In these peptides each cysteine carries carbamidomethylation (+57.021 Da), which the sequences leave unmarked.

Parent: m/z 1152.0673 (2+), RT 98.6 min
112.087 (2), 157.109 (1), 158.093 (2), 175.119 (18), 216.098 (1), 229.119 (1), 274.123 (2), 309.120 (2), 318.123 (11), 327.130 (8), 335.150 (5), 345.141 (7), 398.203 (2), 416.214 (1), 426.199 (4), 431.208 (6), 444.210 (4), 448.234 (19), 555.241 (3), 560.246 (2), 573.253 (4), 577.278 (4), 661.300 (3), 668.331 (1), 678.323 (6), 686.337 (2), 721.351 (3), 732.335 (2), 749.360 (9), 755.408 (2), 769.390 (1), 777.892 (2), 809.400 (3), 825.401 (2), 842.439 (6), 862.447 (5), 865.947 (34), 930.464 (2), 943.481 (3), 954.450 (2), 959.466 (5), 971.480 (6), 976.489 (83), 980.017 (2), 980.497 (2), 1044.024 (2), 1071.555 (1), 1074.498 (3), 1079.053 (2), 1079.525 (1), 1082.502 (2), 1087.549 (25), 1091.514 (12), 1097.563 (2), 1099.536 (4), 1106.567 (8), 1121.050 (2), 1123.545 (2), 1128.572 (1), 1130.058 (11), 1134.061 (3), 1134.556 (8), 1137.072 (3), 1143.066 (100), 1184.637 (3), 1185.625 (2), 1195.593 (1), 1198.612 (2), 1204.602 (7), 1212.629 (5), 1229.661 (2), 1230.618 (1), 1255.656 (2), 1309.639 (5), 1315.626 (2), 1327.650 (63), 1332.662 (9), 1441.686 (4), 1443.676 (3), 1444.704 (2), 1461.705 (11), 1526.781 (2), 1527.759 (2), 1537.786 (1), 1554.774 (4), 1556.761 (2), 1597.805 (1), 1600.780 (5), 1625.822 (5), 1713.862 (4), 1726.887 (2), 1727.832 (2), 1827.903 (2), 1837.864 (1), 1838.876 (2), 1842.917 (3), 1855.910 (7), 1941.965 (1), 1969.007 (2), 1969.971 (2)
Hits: {"ESQVELREQIDNLATELCR": "99%"}
PTMs: only the fixed ones; Formula: C94H159N29O36S; Monoisotopic mass: 2302.1223 Da; Matched intensity: 87%; Bond coverage: 18 of 18; Protein: SNARE-associated protein Snapin (Snapin, Q9Z266); Position in protein: 49-67; Order not fixed by the main ion series: none
Assignments:
| m/z | ion |
|---|---|
| 1143.066 | precursor-H2O²⁺ |
| 976.489 | y8 |
| 1327.650 | b11 |
| 865.947 | y14²⁺ |
| 1087.549 | y18²⁺ |
| 448.234 | y3 |
| 175.119 | y1 |
| 1091.514 | y9 |
| 318.123 | y2-NH3 |
| 1461.705 | y12 |
| 1332.662 | y11 |
| 749.360 | y6 |
| 327.130 | b3-H2O |
| 1855.910 | b16 |
| 1204.602 | y10 |
| 345.141 | b3 |
| 678.323 | y5 |
| 842.439 | b7 |
| 971.480 | b8 |
| 431.208 | y3-NH3 |
| 1625.822 | b14 |
| 335.150 | y2 |
| 862.447 | y7 |
| 1212.629 | b10 |
| 1309.639 | b11-H2O |
| 959.466 | y8-NH3 |
| 1600.780 | y13-NH3 |
| 426.199 | b4-H2O |
| 577.278 | y4 |
| 1554.774 | b13 |
| 1441.686 | b12 |
| 444.210 | b4 |
| 1099.536 | b9 |
| 573.253 | b5 |
| 1713.862 | y14-NH3 |
| 1842.917 | y15-NH3 |
| 661.300 | y5-NH3 |
| 555.241 | b5-H2O |
| 1184.637 | a10 |
| 1074.498 | y9-NH3 |
| 809.400 | y13²⁺ |
| 943.481 | a8 |
| 721.351 | b12²⁺ |
| 777.892 | b13²⁺ |
| 1969.007 | b17 |
| 1526.781 | a13 |
| 1315.626 | y11-NH3 |
| 112.087 | immonium R-NH3 |
| 158.093 | y1-NH3 |
| 732.335 | y6-NH3 |
| 274.123 | LC internal |
| 1044.024 | y17²⁺ |
| 1827.903 | a16 |
| 1838.876 | b16-NH3 |
| 560.246 | y4-NH3 |
| 930.464 | y15²⁺ |
| 954.450 | b8-NH3 |
| 1082.502 | b9-NH3 |
| 686.337 | b6 |
| 157.109 | y1-H2O |
| 416.214 | a4 |
| 668.331 | b6-H2O |
| 216.098 | SQ internal |
| 229.119 | VE internal |
| 1195.593 | b10-NH3 |
| 1941.965 | y16-NH3 |

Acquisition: This one is from Mus musculus. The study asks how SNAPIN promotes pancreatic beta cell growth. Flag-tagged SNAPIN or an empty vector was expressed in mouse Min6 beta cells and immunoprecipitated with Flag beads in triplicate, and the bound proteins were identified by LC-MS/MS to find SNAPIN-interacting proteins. Experimental condition: strain: Min6; material: pancreatic beta cell line cells; treatment: anti-Flag pull-down; extract: Flag immunoprecipitation eluate. Digestion was done with trypsin. Acquisition details: instrument Orbitrap Fusion Lumos, fragmentation HCD.